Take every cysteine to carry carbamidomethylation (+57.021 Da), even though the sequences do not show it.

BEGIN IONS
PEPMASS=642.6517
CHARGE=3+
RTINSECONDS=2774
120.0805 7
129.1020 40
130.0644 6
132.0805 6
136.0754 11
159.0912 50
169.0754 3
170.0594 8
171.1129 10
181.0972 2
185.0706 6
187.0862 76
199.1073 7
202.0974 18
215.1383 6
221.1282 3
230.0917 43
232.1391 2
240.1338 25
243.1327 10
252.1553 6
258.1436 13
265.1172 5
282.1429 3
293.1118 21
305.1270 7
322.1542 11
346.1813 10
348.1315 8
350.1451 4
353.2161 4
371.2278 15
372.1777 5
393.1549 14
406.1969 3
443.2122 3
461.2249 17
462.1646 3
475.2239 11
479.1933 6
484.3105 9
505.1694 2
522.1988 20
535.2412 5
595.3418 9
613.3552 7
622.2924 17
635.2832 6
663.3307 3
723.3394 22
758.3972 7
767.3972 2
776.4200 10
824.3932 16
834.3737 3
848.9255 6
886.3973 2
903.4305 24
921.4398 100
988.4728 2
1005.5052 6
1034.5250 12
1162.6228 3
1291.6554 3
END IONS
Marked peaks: 232.1391 -> y2 +GR | 346.1813 -> y3 +N | 475.2239 -> y4 +E | 622.2924 -> y5 +F | 723.3394 -> y6 +T | 824.3932 -> y7 +T | 921.4398 -> y8 +P | 461.2249 -> y8^2+ | 1034.5250 -> y9 +I | 1162.6228 -> y10 +K | 1291.6554 -> y11 +E | 767.3972 -> y13^2+ +EI | 848.9255 -> y14^2+ +Y | 230.0917 -> b1 +[Carbamyl]-W | 393.1549 -> b2 +Y | 522.1988 -> b3 +E | 635.2832 -> b4 +I | 1005.5052 -> b7 +EKI | 903.4305 -> y8-H2O | 758.3972 -> y13-H2O^2+ | 988.4728 -> b7-NH3 | 202.0974 -> a1 | 171.1129 -> int PT-CO | 181.0972 -> int PT-H2O | 199.1073 -> int PT | 215.1383 -> int EI-CO | 240.1338 -> int EK-H2O | 243.1327 -> int EI | 258.1436 -> int EK | 265.1172 -> int YE-CO | 293.1118 -> int YE | 353.2161 -> int IEK-H2O | 371.2278 -> int IEK | 372.1777 -> int EIE | 406.1969 -> int YEI | 484.3105 -> int IEKI | 535.2412 -> int YEIE | 120.0805 -> imm. F | 136.0754 -> imm. Y | 159.0912 -> imm. W
Best match: [Carbamyl]-WYEIEKIPTTFENGR
Confidence: confident
Also possible: none
Elemental formula: C88H128N22O27
Theoretical neutral mass: 1924.9319 Da
Precursor mass error: +0.7 ppm
Measured neutral mass: 1924.933 Da

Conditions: The biological material was derived from Homo sapiens. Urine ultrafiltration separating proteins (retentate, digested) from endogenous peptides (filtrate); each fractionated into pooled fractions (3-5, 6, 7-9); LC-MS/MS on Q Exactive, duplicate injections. Sample conditions: material: urine; clinical group: healthy; extract: protein fraction (ultrafiltration retentate, digested); fraction: fraction 3-5; method: LC-MS/MS, Q Exactive. The spectra were recorded with HCD fragmentation.